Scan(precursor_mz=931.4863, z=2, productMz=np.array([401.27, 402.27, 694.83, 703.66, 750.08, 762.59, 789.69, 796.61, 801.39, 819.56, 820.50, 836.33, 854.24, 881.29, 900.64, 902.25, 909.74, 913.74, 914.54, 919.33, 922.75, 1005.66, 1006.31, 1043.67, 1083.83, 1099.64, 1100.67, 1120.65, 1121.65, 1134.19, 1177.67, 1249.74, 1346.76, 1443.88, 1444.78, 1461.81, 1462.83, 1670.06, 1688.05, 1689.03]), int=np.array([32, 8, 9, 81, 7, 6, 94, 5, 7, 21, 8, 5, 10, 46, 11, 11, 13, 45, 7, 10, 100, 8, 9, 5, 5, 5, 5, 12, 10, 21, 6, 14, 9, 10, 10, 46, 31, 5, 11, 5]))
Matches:
  [Acetyl]-LEGDRESTLGFVDLLR - 85%
  other - 15%
Mass error: -0.1 ppm
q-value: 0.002
Protein match: Ribulose bisphosphate carboxylase large chain (rbcL, O03042)
Location: 335-350
Neutral mass: 1860.958 Da
Stretches of unproven order: G3-D4, S7-L9, F11-V12
Peak identities: 922.75 = precursor-H2O++ | 789.69 = y14++ | 703.66 = y12++ | 1461.81 = b13 | 401.27 = y3 | 1462.83 = b13 isotope | 819.56 = y7 | 1249.74 = y11 | 1120.65 = y10 | 1688.05 = b15 | 854.24 = y15++ | 1443.88 = b13-H2O | 1121.65 = y10 isotope | 1346.76 = b12 | 820.50 = y7 isotope | 402.27 = y3 isotope | 762.59 = y6 | 1100.67 = b10 | 1043.67 = b9 | 1670.06 = b15-H2O

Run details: Taxonomy: Arabidopsis thaliana. Protease used: trypsin. Instrument of acquisition: LTQ Orbitrap Velos. MS2 resolution: low (0.5 m/z tolerance).